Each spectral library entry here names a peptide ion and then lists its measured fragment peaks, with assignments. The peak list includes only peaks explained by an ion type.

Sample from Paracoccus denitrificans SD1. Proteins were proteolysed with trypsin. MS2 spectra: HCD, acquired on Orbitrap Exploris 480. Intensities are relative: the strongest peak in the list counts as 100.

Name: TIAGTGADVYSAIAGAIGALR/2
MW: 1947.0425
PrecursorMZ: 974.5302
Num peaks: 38
136.075 8 imm(Y)
159.077 3 int GT
175.119 11 y1
185.128 3 int IA
187.144 51 a2
197.129 5 b2-H2O
215.139 29 b2
230.115 5 int AGT
286.177 10 b3
287.134 3 int AGTG
288.206 3 y2
343.197 3 b4
345.141 3 int TGAD
416.260 24 y4
426.240 7 b5-H2O
483.263 7 b6-H2O
529.346 12 y5
600.386 4 y6
657.405 41 y7
669.318 3 b8-H2O
687.331 10 b8
728.441 51 y8
768.384 10 b9-H2O
786.392 5 b9
841.526 38 y9
858.448 3 y19-H2O++
912.564 24 y10
931.456 3 b10-H2O
999.594 76 y11
1162.659 100 y12
1261.716 28 y13
1376.760 44 y14
1447.787 19 y15
1504.810 42 y16
1605.854 5 y17
1662.881 13 y18
1663.876 16 y18 M+1
1733.922 16 y19
Reliability: high, 99%

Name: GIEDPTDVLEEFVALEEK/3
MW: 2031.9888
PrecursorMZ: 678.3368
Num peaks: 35
143.118 100 a2
147.112 4 y1
171.113 46 b2
199.108 3 int PT
215.138 4 int IE-CO
241.082 4 int EE-H2O
243.135 17 int IE
245.077 3 int ED
258.145 15 y2-H2O
259.092 7 int EE
276.155 22 y2
296.124 7 int DPT-H2O
314.134 35 int DPT
372.176 5 int LEE
387.187 25 y3-H2O
405.197 22 y3
413.199 23 int PTDV
415.184 6 b4
429.159 5 int DPTD
518.282 35 y4
589.318 78 y5
688.386 45 y6
710.296 4 b7-H2O
728.315 13 b7
809.379 5 b8-H2O
827.378 37 b8
835.454 44 y7
922.456 3 b9-H2O
940.460 5 b9
964.498 30 y8
1069.498 5 b10
1093.536 38 y9
1198.540 6 b11
1206.633 21 y10
1420.699 4 y12
Reliability: high, 99%

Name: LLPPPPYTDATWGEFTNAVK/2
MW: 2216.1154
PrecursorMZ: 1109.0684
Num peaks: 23
167.118 3 int PP-CO
195.113 7 int PP
199.180 4 a2
227.175 5 b2
246.181 4 y2
308.195 1 int LPP
431.261 1 y4
532.309 1 y5
574.255 2 int PPYTD
679.379 3 y6
850.402 3 y15++
865.433 4 y8
898.928 53 y16++
947.453 33 y17++
986.978 1 y18-H2O++
987.467 3 y18-NH3++
995.981 100 y18++
1051.519 2 y9
1152.568 3 y10
1223.602 5 y11
1699.803 7 y15
1796.854 15 y16
1893.902 8 y17
Reliability: high, 99%

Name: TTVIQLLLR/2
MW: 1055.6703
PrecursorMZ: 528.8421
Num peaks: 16
74.061 7 a1
86.097 100 imm(L/I)
101.071 8 imm(Q)
175.107 27 a2
175.120 25 y1
185.092 37 b2-H2O
203.103 30 b2
227.175 7 int LL
242.149 9 int IQ
284.160 44 b3-H2O
302.172 9 b3
401.288 8 y3
514.371 23 y4
642.429 71 y5
755.510 70 y6
854.582 58 y7
Reliability: high, 99%